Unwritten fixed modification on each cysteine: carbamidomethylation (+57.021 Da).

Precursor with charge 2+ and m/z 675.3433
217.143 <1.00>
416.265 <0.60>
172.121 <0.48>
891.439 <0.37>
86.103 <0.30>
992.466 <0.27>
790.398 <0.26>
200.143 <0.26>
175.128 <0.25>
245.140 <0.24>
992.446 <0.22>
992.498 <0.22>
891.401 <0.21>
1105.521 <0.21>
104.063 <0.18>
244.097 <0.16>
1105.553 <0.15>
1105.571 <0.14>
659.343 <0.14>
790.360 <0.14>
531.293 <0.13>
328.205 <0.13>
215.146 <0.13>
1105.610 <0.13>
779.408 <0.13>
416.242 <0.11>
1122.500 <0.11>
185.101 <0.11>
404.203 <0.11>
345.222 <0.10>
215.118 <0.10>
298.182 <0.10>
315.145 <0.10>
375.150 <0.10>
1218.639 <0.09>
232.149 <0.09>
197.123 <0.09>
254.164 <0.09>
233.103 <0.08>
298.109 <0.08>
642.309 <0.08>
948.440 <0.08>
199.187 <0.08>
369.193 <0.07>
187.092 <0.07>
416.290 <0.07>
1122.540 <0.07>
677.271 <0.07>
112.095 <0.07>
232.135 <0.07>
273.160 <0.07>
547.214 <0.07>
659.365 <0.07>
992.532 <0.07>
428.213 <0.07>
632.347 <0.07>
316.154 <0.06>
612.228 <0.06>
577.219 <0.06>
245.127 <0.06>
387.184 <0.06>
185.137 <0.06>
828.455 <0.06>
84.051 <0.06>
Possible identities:
- MIITTMQDAIGR, weak
- MILTTMQDAIGR, weak
What each peak is (top candidate):
y2-NH3 215.118
a2 217.143
y2 232.135
b2 245.127
y3-NH3 328.205
y3 345.222
y7-NH3++ 387.184
y4 416.265
int. QDAI 428.213
y5 531.293
y6-NH3 642.309
y6 659.343
y7 790.398
y8 891.439
y9 992.498
y10 1105.571
y11 1218.639

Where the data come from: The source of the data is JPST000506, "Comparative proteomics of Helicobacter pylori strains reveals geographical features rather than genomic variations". Peptides were generated by digestion with trypsin.